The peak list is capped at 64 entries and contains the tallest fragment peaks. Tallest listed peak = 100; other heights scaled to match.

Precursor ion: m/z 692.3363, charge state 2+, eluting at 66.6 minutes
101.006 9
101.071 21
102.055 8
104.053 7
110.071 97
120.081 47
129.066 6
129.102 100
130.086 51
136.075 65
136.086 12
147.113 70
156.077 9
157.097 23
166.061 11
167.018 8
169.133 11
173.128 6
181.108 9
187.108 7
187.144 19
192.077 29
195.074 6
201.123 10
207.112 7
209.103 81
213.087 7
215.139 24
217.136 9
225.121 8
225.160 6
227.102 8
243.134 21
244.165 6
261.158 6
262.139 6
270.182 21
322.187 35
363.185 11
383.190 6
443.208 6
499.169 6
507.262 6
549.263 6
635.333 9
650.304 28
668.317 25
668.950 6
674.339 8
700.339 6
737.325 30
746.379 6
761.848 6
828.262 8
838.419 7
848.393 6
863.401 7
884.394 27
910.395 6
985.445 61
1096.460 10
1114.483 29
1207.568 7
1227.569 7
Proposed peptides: {"GVLETFSGTETN[Deamidated]K": "almost certain"}
Mods: deamidation on N12
Chemical formula: C59H94N14O24
Precursor error: +1.1 ppm
Matched intensity: 48%
Protein match: GTP:AMP phosphotransferase AK3, mitochondrial (AK3, Q9UIJ7)
Neutral mass: 1382.658 Da
Peak labels:
* 102.055 = imm. E
* 120.081 = imm. F
* 129.102 = a2+
* 130.086 = y1-NH3+
* 147.113 = y1+
* 157.097 = b2+
* 215.139 = LE-CO internal
* 225.121 = LE-H2O internal
* 243.134 = LE internal
* 262.139 = y2+
* 270.182 = b3+
* 363.185 = y3+
* 650.304 = y6+
* 737.325 = y7+
* 884.394 = y8+
* 985.445 = y9+
* 1096.460 = y10-H2O+
* 1114.483 = y10+
* 1227.569 = y11+

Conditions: The biological material was derived from Homo sapiens. Experimental condition: method: Q Exactive, LC-MS/MS. The proteins underwent trypsin digestion. Which fragmentation method? HCD.